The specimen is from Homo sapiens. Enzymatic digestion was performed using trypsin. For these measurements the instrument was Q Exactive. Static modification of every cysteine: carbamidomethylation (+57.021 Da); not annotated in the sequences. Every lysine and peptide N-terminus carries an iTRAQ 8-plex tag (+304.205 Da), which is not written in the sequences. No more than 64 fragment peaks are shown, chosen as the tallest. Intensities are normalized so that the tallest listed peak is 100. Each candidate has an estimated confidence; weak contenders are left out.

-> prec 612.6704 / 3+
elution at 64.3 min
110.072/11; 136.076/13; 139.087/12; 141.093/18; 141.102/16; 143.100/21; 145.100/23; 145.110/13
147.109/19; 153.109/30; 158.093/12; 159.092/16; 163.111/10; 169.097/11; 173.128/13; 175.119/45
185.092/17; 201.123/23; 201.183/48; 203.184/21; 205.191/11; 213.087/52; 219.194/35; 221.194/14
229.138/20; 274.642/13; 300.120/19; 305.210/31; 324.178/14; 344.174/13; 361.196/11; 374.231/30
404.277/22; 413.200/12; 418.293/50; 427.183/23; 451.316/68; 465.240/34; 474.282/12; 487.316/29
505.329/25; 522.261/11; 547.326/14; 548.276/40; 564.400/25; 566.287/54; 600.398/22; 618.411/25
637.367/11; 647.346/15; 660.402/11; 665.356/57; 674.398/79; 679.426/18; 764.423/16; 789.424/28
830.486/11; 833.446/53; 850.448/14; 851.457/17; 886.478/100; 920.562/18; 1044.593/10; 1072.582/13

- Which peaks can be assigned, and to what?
  m/z 175.119: y1 +R
m/z 361.196: y2 +W
m/z 474.282: y3 +L
m/z 674.398: y5 +SL
m/z 789.424: y6 +D
m/z 886.478: y7 +P
m/z 1072.582: y9 +SV
m/z 465.240: b1 +C
m/z 566.287: b2 +T
m/z 665.356: b3 +V
m/z 764.423: b4 +V
m/z 851.457: b5 +S
m/z 158.093: y1-NH3
m/z 344.174: y2-NH3
m/z 548.276: b2-H2O
m/z 647.346: b3-H2O
m/z 833.446: b5-H2O
m/z 637.367: a3
m/z 300.120: internal-PDS
m/z 413.200: internal-PDSL
m/z 159.092: immonium W
m/z 305.210: cleaved tag

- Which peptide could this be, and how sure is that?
  CTVVSVPDSLLWR
Posterior probability: 0.99

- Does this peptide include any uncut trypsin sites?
  No.

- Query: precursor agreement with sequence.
  theoretical_mz=612.6712; error=-1.3 ppm.

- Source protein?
  BTB/POZ domain-containing protein KCTD12 (KCTD12, Q96CX2), residues 50 to 62.